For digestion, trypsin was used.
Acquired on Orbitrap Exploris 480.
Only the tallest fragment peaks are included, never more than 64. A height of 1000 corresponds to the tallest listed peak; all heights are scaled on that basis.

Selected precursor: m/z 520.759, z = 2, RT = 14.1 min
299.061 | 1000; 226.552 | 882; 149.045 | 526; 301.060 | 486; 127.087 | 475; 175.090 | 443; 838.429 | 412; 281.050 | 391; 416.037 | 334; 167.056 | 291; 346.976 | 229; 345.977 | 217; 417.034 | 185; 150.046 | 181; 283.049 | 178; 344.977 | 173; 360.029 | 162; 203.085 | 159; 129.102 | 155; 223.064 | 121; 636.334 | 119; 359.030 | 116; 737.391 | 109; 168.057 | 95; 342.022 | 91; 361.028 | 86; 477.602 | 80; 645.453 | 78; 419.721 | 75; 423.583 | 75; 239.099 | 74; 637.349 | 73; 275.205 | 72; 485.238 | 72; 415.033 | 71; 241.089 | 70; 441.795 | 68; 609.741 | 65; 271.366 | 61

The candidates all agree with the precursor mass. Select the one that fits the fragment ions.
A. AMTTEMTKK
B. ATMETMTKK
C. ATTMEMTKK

A fits best.

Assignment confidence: 0.99
Marked peaks: 129.102 [y1-H2O], 175.090 [a2], 203.085 [b2], 275.205 [y2], 419.721 [y7^2], 485.238 [y8^2], 636.334 [y5], 737.391 [y6], 838.429 [y7]